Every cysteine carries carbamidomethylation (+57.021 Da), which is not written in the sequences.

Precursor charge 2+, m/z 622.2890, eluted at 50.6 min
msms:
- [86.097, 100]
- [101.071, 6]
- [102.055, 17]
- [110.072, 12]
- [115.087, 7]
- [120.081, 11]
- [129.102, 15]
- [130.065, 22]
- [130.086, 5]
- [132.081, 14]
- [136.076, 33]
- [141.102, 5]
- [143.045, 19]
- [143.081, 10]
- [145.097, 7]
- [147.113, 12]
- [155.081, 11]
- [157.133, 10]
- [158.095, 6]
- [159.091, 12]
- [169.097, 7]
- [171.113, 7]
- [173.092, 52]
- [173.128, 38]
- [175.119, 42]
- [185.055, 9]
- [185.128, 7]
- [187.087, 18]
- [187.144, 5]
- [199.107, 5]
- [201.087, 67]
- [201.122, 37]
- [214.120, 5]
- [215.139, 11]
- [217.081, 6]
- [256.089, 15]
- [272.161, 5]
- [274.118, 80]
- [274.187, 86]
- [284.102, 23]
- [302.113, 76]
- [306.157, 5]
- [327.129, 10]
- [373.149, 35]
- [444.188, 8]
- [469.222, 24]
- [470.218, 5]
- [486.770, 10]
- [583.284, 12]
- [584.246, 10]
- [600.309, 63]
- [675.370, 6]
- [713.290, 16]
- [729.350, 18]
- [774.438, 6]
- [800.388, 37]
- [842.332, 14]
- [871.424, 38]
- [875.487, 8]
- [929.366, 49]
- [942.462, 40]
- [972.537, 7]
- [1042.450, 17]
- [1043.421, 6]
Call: DWAAAEPNDVR
Conf.: 99%
Modified residues: none | Chemical formula: C53H78N16O19 | Precursor mass error: +0.4 ppm
Fragment assignments: 274.187 y2; 274.118 a2; 302.113 b2; 201.087 int AE; 600.309 y5; 173.092 int AE-CO; 175.119 y1; 942.462 y9; 871.424 y8; 800.388 y7; 373.149 b3; 284.102 b2-H2O; 729.350 y6; 102.055 imm(E); 583.284 y5-NH3; 159.091 imm(W); 143.081 int AA; 327.129 int PND; 444.188 b4; 115.087 int AA-CO; 158.095 y1-NH3; 214.120 int AAA

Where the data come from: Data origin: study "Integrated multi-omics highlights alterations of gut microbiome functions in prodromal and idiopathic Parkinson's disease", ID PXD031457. Digestion: trypsin. The peptides were measured on Q Exactive HF.